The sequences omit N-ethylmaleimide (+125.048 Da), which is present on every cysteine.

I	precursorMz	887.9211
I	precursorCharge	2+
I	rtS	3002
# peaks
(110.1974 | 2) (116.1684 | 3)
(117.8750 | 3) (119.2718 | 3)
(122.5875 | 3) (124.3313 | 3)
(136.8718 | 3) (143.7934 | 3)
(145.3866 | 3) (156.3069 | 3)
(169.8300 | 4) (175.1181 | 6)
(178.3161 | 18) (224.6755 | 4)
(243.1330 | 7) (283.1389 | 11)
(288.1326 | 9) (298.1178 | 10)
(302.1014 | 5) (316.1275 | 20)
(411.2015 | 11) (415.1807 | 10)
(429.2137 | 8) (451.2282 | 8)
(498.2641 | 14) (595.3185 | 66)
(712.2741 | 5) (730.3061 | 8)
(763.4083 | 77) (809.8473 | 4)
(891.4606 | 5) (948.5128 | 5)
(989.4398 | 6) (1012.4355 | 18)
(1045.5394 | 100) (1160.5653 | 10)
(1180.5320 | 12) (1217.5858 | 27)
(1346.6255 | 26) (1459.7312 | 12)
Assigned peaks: 175.1181 -> y1 +R, 498.2641 -> y4 +PPE, 595.3185 -> y5 +P, 763.4083 -> y7 +PA, 891.4606 -> y8 +Q, 1045.5394 -> y10 +PG, 1160.5653 -> y11 +D, 1217.5858 -> y12 +G, 1346.6255 -> y13 +E, 1459.7312 -> y14 +L, 316.1275 -> b2 +EW, 429.2137 -> b3 +L, 730.3061 -> b6 +EGD, 1012.4355 -> b9 +PGQ, 1180.5320 -> b11 +PA, 298.1178 -> b2-H2O, 411.2015 -> b3-H2O, 288.1326 -> a2, 243.1330 -> internal LE, 283.1389 -> internal PGQ, 415.1807 -> internal LEGD, 451.2282 -> internal PGQPA
ID: EWLEGDPGQPAPPPER - 50%; else EWIEGDPGQPAPPPER - 50%
Leucine and isoleucine cannot be told apart here.

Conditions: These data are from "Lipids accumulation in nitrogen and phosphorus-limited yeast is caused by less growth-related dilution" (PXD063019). Species listed for the study: Yarrowia lipolytica and Rhodotorula toruloides. Recorded for this sample: strain: IFO0880; material: cells; method: label-free data-dependent acquisition, Orbitrap Fusion Lumos. Cleaved with trypsin. The data were collected using HCD fragmentation.